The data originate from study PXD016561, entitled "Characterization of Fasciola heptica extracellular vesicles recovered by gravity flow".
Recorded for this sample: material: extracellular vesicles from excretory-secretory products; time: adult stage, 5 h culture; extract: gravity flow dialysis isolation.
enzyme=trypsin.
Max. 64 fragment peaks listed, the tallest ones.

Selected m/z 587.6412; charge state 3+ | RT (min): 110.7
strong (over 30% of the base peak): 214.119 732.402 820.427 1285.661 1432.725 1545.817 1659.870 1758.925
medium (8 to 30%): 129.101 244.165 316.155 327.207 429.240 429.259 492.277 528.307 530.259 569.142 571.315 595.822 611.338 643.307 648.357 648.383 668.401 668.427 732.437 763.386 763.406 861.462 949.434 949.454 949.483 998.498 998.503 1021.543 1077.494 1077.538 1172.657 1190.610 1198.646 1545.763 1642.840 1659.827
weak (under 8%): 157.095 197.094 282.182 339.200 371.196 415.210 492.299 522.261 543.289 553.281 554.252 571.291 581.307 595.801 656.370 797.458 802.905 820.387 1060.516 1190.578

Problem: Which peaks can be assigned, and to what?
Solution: 129.101 [a2] | 157.095 [b2] | 244.165 [y2] | 339.200 [b4-H2O] | 492.277 [y4] | 530.259 [y10-H2O^2] | 571.315 [b6] | 595.801 [y11^2] | 648.383 [y6] | 763.406 [y7] | 802.905 [y15^2] | 820.427 [y8] | 949.454 [y9] | 998.503 [b10] | 1077.538 [y10] | 1190.610 [y11]

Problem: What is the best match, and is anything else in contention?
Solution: GVSIDVLQEGDGVTFPK - 99%